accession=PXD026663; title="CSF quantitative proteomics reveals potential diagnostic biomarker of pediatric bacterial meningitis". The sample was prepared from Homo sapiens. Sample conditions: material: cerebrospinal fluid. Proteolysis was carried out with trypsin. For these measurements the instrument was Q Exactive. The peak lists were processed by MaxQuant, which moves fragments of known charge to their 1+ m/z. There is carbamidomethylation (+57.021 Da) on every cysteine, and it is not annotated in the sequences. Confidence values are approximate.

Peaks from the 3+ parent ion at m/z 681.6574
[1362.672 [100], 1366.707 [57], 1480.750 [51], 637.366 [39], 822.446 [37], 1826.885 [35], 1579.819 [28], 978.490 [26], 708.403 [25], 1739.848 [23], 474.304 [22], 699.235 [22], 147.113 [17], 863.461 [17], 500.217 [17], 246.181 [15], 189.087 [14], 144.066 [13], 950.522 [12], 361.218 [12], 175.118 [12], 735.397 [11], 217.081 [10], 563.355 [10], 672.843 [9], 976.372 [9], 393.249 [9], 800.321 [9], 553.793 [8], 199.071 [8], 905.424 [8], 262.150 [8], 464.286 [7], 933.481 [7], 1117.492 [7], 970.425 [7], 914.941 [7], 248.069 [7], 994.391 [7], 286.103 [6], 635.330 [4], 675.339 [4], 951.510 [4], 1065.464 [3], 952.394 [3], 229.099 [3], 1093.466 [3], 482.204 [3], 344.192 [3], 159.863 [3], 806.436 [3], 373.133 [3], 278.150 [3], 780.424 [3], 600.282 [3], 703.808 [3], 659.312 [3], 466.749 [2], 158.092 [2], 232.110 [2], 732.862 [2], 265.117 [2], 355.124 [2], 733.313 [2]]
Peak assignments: -
Likeliest peptide: unknown